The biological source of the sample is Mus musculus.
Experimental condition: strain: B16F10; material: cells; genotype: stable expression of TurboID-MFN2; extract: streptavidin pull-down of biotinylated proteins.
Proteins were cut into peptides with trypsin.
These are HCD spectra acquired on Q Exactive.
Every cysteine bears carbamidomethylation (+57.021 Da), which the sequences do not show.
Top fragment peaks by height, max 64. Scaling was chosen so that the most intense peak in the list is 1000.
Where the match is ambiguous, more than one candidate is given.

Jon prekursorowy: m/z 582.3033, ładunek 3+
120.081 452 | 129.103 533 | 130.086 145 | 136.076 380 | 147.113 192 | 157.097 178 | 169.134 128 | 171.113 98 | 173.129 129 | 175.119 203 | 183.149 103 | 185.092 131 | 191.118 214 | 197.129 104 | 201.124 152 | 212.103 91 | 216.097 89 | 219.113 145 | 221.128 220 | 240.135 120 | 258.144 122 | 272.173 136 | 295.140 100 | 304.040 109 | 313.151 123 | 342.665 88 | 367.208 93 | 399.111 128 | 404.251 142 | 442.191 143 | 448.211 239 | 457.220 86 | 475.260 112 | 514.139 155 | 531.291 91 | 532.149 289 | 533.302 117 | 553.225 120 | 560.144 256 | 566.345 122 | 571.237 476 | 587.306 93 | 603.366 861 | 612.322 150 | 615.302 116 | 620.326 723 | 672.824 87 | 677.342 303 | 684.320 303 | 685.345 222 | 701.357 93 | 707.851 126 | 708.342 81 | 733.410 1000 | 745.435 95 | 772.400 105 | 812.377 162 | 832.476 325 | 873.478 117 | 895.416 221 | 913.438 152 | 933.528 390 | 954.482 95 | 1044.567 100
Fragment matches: 147.113 = y1 +K, 404.251 = y3 +KE, 620.326 = y5 +SE, 733.410 = y6 +I, 367.208 = y6++, 832.476 = y7 +V, 933.528 = y8 +T, 531.291 = y9++ +Q, 185.092 = b2 +PS, 313.151 = b3 +Q, 442.191 = b4 +E, 571.237 = b5 +E, 684.320 = b6 +L, 812.377 = b7 +Q, 129.103 = y1-H2O, 130.086 = y1-NH3, 258.144 = y2-H2O, 1044.567 = y9-NH3, 772.400 = y13-NH3++, 295.140 = b3-H2O, 553.225 = b5-H2O, 895.416 = b8-H2O, 157.097 = a2, 173.129 = internal TV-CO, 201.124 = internal TV, 216.097 = internal SQ
Best candidate: PSQEELQTVISEKEK (99%)
Mods: none
Monoisotopic mass: 1743.8891 Da
Mass error: -0.6 ppm
Bonds covered: 11 of 14
Neutral mass: 1743.888 Da
Specificity: one end was not made by the enzyme
Stretches of unproven order: P1-S2, S11-E12, K13-E14